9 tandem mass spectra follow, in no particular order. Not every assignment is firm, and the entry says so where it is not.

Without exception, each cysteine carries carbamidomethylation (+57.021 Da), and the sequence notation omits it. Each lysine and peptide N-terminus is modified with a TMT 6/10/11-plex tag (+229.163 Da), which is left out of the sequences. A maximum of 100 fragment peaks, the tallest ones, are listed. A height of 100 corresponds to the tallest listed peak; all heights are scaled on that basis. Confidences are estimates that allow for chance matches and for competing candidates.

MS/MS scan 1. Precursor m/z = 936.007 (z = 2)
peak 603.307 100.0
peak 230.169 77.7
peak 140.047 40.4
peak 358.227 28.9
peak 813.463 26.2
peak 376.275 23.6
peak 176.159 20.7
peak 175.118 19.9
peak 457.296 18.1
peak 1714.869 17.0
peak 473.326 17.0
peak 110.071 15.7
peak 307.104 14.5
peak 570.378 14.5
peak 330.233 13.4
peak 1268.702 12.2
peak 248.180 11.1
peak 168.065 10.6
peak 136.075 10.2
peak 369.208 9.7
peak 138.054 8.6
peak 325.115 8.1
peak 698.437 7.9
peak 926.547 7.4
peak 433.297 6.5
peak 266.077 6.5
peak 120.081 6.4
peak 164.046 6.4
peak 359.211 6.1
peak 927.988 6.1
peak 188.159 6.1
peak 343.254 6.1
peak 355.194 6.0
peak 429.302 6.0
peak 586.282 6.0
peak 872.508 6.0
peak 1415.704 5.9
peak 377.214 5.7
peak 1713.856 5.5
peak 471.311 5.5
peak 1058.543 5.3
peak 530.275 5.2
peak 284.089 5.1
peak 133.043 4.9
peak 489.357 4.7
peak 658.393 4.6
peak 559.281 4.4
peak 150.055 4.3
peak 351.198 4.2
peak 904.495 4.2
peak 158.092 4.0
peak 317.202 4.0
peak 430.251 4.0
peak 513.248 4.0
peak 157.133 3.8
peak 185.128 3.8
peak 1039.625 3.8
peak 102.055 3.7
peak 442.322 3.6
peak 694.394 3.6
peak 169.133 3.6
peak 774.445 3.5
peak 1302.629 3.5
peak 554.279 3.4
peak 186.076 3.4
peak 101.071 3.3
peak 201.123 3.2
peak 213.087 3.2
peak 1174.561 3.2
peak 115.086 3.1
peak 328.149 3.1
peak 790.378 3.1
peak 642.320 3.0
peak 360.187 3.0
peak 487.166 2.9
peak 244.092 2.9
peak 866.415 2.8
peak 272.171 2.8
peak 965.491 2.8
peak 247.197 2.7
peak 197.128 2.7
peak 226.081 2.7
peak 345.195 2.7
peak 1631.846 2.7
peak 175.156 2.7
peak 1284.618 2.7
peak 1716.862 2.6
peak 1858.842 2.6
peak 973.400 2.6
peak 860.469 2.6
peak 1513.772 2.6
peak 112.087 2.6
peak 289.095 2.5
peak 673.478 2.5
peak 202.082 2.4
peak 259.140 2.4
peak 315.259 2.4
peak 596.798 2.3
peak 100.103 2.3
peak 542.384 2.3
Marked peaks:
- 101.07: imm. Q
- 102.06: imm. E
- 112.09: imm. R-NH3
- 158.09: y1-NH3
- 175.12: y1
- 230.17: intact tag
- 259.14: y2-NH3
- 328.15: int(PET)
- 330.23: a1
- 358.23: b1
- 360.19: y3-NH3
- 377.21: y3
- 429.30: a2
- 457.30: b2
- 542.38: a3
- 570.38: b3
- 586.28: y5-NH3
- 603.31: y5
- 698.44: b4
- 813.46: b5
- 926.55: b6
- 1039.63: b7
- 1058.54: y9
- 1268.70: b9
- 1513.77: y13
Top candidate: QVLQDIINDPETTR
Confidence: 98%
Also possible: none in contention
PTMs: only the fixed ones | Cleavages seen: 10 of 13 | Order taken from the database: N8-D9, P10-E11

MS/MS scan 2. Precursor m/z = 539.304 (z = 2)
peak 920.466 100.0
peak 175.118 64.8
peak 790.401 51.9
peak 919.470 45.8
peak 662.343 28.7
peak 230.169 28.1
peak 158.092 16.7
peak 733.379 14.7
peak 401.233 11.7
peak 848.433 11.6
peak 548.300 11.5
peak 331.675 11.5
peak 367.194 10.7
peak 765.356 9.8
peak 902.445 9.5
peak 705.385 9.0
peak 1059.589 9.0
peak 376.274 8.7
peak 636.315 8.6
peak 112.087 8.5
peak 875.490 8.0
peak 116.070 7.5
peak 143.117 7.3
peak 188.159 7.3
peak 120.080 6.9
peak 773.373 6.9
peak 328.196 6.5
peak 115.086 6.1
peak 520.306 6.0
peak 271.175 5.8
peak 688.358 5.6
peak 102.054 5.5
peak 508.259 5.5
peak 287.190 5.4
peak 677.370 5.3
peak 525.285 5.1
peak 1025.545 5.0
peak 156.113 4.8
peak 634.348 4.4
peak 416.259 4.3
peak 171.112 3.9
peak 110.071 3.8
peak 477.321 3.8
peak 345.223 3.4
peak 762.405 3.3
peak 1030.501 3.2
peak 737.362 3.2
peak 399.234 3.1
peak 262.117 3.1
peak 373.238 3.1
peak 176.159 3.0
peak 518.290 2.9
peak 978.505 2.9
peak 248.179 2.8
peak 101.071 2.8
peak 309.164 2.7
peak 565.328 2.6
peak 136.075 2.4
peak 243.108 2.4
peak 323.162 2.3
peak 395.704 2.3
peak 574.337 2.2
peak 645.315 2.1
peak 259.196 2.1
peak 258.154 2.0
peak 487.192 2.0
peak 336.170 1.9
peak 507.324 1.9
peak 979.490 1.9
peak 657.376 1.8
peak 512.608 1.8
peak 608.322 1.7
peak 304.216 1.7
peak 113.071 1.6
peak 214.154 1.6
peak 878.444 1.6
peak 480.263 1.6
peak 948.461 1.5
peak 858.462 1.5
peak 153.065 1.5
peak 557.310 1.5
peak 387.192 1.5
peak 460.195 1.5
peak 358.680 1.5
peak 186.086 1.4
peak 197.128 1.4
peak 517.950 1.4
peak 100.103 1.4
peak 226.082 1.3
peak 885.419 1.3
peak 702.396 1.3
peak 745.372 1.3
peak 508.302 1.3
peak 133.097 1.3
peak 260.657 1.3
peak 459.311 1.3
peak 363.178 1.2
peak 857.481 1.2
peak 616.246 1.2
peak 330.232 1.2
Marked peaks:
- 112.09: imm. R-NH3
- 120.08: imm. F
- 158.09: y1-NH3
- 175.12: y1
- 230.17: intact tag
- 243.11: int(NAG)
- 259.20: a1
- 271.18: y2-NH3
- 287.19: b1
- 328.20: y3-NH3
- 345.22: y3
- 373.24: a2
- 399.23: y4-NH3
- 401.23: b2
- 416.26: y4
- 520.31: a3
- 548.30: b3
- 634.35: a4
- 645.32: b4-NH3
- 662.34: b4
- 677.37: y6
- 705.39: a5
- 733.38: b5
- 762.41: a6
- 773.37: b6-NH3
- 790.40: b6
Top candidate: GNFNAGIR
Confidence: 90%
Also possible: none in contention
PTMs: only the fixed ones | Cleavages seen: 7 of 7 | Order taken from the database: none

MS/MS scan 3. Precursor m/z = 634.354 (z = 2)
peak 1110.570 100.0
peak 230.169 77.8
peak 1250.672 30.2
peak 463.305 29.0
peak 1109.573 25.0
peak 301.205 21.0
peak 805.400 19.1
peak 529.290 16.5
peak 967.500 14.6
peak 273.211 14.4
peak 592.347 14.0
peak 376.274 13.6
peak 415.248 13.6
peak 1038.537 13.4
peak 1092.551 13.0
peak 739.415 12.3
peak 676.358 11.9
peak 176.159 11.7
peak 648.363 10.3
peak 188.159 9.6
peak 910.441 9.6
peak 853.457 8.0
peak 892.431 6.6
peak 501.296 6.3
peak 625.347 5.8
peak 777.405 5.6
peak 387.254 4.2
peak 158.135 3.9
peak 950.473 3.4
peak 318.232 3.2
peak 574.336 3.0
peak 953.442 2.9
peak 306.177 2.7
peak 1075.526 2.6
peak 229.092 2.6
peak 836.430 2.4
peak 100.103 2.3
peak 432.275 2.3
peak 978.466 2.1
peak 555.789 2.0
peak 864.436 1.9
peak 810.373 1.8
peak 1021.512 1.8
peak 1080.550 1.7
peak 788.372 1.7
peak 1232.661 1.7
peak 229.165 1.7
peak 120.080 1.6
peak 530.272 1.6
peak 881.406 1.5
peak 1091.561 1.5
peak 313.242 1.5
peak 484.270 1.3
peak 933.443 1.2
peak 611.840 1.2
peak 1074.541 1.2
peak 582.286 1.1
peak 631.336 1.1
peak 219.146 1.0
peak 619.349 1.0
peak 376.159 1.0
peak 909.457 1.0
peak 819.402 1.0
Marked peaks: none made
Top candidate: unknown

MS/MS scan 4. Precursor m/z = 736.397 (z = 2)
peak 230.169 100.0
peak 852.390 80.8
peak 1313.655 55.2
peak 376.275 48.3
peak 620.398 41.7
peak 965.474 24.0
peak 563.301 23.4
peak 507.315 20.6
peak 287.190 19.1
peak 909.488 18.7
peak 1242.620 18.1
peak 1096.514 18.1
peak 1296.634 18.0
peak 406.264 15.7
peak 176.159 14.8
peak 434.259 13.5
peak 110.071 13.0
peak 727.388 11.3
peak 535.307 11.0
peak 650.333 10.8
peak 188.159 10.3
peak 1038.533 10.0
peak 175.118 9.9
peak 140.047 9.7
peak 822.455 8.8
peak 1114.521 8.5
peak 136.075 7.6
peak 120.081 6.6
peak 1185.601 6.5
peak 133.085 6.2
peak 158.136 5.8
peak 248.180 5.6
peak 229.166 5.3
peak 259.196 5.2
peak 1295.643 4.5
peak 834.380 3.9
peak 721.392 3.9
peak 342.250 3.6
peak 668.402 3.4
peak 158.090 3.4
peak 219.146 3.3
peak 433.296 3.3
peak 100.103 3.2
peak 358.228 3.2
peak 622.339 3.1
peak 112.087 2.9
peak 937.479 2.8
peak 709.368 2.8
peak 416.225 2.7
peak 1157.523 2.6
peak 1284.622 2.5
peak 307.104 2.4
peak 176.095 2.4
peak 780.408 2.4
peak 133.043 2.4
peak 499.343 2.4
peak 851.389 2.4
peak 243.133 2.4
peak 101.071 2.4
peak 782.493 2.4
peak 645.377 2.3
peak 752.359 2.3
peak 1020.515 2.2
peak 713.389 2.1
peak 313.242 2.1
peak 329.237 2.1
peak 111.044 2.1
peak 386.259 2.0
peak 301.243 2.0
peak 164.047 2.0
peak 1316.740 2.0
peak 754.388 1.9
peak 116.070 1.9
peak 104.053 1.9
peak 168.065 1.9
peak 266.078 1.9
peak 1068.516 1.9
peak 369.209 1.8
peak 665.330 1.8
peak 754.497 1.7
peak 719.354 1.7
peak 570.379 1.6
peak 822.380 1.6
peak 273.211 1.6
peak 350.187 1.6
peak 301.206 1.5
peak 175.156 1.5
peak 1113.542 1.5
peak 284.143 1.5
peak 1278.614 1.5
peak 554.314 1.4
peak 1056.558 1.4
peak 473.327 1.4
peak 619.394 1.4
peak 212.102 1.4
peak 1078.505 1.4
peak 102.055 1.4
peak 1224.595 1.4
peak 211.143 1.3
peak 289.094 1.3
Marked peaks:
- 102.06: imm. E
- 104.05: imm. M
- 120.08: imm. F
- 230.17: intact tag
- 259.20: a1
- 287.19: b1
- 376.28: y1
- 406.26: a2
- 434.26: b2
- 535.31: a3
- 563.30: b3
- 622.34: a4
- 650.33: b4
- 727.39: precursor-H2O++
- 822.46: y5
- 909.49: y6
- 1020.52: y7-H2O
- 1038.53: y7
- 1068.52: a8
- 1078.51: b8-H2O
- 1096.51: b8
- 1185.60: y8
Top candidate: GFESADLM[+15.9949]K
Confidence: 55%
Also possible: none in contention

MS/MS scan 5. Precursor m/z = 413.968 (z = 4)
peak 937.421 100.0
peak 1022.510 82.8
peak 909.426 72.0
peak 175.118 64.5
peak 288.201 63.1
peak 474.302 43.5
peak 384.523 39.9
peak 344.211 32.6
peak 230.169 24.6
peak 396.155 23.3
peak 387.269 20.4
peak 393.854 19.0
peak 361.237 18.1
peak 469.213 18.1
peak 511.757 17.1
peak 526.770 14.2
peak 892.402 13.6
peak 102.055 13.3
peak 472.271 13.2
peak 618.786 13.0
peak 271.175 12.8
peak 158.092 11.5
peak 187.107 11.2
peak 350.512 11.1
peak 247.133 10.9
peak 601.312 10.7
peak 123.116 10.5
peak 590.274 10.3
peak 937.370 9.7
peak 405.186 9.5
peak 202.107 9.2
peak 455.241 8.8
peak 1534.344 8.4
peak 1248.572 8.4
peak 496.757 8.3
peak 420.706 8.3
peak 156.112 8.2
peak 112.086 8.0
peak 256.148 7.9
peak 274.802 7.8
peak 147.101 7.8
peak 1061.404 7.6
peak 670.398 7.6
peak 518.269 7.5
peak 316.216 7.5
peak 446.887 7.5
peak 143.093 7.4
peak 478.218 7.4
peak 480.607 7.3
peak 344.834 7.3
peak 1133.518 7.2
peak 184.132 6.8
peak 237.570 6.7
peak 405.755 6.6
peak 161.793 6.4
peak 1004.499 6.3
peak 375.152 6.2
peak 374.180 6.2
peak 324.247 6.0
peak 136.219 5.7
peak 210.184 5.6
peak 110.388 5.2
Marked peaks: none made
Top candidate: not identified

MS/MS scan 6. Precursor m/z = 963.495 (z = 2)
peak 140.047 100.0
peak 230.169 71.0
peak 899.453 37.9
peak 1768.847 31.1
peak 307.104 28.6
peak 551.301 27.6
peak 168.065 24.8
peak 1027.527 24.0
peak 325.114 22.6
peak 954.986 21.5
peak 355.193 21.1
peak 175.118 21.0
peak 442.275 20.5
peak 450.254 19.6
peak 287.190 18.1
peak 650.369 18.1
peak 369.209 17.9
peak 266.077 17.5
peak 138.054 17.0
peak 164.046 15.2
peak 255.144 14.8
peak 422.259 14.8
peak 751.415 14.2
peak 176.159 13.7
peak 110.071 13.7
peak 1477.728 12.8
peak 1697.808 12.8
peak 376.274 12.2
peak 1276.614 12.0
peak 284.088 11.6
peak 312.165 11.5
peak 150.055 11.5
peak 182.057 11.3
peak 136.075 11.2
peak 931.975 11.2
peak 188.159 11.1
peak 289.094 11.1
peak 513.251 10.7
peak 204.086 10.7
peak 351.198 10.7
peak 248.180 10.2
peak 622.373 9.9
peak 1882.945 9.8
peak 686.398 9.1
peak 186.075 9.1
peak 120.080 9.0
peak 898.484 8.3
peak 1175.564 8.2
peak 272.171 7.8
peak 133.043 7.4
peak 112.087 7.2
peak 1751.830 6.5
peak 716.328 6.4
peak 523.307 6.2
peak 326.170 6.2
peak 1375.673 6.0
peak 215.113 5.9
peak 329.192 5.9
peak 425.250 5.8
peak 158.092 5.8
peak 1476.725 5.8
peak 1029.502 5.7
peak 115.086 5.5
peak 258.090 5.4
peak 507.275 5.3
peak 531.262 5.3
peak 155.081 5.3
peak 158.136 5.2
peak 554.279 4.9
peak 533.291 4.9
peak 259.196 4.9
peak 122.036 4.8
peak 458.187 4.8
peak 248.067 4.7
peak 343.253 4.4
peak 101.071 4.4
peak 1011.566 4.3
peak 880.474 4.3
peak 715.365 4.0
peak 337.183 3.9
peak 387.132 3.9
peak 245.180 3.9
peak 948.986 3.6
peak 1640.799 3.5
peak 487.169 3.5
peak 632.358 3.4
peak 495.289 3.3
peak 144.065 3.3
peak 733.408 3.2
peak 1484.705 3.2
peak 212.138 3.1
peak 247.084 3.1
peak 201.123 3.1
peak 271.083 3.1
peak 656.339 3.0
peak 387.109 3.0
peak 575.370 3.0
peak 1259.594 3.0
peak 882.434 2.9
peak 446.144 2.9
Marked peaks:
- 112.09: imm. R-NH3
- 120.08: imm. F
- 136.08: imm. Y
- 158.09: y1-NH3
- 175.12: y1
- 230.17: intact tag
- 255.14: y2-NH3
- 259.20: a1
- 272.17: y2
- 287.19: b1
- 312.17: y3-NH3
- 329.19: y3
- 422.26: a2
- 425.25: y4-NH3
- 442.28: y4
- 450.25: b2
- 458.19: int(PSSGE)
- 523.31: a3
- 533.29: b3-H2O
- 551.30: b3
- 622.37: a4
- 632.36: b4-H2O
- 650.37: b4
- 715.37: y7
- 733.41: b5-H2O
- 751.42: b5
- 880.47: b6-H2O
- 882.43: y9-NH3
- 898.48: b6
- 899.45: y9
- 1027.53: b7
- 1175.56: y11
- 1259.59: y12-NH3
- 1276.61: y12
- 1375.67: y13
- 1476.73: y14
- 1484.71: b12
Top candidate: GYTVTFEPSSGELGPR
Confidence: 99%
Also possible: none in contention
PTMs: only the fixed ones | Cleavages seen: 12 of 15 | Order taken from the database: P8-S9, S10-E12

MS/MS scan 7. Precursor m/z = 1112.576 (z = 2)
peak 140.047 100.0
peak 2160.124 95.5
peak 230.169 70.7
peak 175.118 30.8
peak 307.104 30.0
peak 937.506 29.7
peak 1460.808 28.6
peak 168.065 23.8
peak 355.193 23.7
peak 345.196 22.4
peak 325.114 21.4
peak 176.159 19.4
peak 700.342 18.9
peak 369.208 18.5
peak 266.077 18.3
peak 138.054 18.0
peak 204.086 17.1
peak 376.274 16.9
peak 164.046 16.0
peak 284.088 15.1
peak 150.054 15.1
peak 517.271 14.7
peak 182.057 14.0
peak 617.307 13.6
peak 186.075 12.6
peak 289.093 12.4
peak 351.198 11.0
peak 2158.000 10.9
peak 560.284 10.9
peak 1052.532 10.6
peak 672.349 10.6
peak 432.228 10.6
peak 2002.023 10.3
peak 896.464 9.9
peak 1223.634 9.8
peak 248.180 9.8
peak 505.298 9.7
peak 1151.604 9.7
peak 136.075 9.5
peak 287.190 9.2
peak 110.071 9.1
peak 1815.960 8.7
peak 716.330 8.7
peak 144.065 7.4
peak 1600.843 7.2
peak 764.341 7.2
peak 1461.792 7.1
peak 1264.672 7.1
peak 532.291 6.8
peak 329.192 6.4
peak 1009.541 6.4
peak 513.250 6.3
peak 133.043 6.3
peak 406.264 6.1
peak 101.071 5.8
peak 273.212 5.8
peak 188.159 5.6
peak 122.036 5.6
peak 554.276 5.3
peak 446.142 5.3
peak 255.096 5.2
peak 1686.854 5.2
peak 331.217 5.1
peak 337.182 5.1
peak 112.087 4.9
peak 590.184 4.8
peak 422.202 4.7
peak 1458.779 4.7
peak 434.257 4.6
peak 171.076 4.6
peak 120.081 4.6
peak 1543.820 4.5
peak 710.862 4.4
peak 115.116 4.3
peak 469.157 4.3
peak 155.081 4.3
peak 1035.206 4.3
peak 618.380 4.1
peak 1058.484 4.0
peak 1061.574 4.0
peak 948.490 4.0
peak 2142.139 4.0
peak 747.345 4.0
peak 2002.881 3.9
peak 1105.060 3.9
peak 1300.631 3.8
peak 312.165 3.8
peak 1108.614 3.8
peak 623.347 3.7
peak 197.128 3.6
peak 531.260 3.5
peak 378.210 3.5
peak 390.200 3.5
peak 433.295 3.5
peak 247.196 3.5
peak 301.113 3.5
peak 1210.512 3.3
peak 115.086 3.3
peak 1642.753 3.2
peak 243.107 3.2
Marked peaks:
- 101.07: imm. Q
- 112.09: imm. R-NH3
- 136.08: imm. Y
- 175.12: y1
- 230.17: intact tag
- 345.20: b1
- 422.20: y3-NH3
- 432.23: b2
- 532.29: a3
- 560.28: b3
- 617.31: b4
- 623.35: y5
- 700.34: b5-CH4SO
- 764.34: b5
- 896.46: b7-CH4SO
- 937.51: y8
- 1009.54: b8-CH4SO
- 1052.53: y9
- 1108.61: b9-CH4SO
- 1151.60: y10
- 1223.63: b10-CH4SO
- 1460.81: y13
- 1815.96: y17-CH4SO
Top candidate: DSQGM[+15.9949]PVIVDQSVALYTR
Confidence: 98%
Also possible: none in contention
PTMs: oxidation on M5 | Cleavages seen: 10 of 17 | Order taken from the database: P6-I8, Q11-V13, A14-T17

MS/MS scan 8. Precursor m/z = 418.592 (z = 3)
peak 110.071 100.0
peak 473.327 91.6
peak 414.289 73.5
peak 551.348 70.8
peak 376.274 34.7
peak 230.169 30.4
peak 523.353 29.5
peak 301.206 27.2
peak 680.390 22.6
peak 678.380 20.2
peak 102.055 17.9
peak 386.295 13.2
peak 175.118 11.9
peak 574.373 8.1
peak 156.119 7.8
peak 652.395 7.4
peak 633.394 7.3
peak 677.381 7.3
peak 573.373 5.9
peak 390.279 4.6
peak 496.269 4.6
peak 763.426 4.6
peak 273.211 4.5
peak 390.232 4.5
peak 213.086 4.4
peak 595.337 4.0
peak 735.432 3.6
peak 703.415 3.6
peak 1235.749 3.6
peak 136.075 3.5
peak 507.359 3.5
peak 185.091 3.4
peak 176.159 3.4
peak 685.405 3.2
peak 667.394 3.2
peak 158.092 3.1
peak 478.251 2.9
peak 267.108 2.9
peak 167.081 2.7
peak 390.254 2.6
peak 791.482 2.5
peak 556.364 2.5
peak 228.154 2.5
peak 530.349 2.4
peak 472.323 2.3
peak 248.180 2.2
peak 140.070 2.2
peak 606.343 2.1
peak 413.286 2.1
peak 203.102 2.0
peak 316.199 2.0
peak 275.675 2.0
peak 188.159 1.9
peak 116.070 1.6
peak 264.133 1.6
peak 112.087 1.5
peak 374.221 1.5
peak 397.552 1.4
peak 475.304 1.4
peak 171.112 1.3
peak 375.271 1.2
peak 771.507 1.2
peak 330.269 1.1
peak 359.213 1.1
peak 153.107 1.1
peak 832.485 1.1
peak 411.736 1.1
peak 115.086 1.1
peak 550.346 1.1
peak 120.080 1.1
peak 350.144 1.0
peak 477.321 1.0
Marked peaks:
- 102.06: imm. E
- 110.07: imm. H
- 230.17: intact tag
- 267.11: int(HE)
- 273.21: a1
- 301.21: b1
- 376.27: y1
- 386.30: a2
- 411.74: y5-H2O++
- 414.29: b2
- 473.33: y2
- 523.35: a3
- 551.35: b3
- 556.36: y3-H2O
- 574.37: y3
- 652.40: a4
- 680.39: b4
- 685.41: y4-H2O
- 703.42: y4
- 763.43: b5-H2O
Top candidate: AIHETPK
Confidence: 95%
Also possible: none in contention
PTMs: only the fixed ones | Cleavages seen: 6 of 6 | Order taken from the database: none

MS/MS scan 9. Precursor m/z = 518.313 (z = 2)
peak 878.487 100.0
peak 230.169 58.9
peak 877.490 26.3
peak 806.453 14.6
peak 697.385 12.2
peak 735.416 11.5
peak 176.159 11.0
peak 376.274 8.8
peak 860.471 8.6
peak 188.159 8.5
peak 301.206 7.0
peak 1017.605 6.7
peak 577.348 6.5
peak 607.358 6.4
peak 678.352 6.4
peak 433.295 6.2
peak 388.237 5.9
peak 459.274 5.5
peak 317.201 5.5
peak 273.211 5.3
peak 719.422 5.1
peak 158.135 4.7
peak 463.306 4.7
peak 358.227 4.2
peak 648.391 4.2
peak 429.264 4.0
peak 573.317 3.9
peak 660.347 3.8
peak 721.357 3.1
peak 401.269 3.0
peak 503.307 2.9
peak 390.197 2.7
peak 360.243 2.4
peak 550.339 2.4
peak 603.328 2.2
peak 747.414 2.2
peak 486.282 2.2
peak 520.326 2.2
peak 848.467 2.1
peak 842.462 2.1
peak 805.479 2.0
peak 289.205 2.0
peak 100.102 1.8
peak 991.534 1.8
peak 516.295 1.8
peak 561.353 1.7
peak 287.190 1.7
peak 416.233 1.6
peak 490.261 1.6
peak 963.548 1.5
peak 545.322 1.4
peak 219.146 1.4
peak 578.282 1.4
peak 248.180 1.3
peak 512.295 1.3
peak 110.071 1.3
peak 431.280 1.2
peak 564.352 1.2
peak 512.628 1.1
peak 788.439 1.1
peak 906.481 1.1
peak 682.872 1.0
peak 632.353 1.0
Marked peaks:
- 230.17: intact tag
- 289.21: a1
- 317.20: b1
- 360.24: a2
- 376.27: y1
- 388.24: b2
- 431.28: a3
- 433.30: y2
- 459.27: b3
- 516.30: b4
- 520.33: y3
- 577.35: y4
- 603.33: b5
- 632.35: a6
- 648.39: y5
- 660.35: b6
- 719.42: y6
Top candidate: SAAGSGK
Confidence: 85%
Also possible: none in contention
PTMs: only the fixed ones | Cleavages seen: 6 of 6 | Order taken from the database: none

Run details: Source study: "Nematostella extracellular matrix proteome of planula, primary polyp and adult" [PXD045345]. Species of origin: Nematostella vectensis. Cleaved with trypsin. Measurements were performed with Q Exactive as the instrument.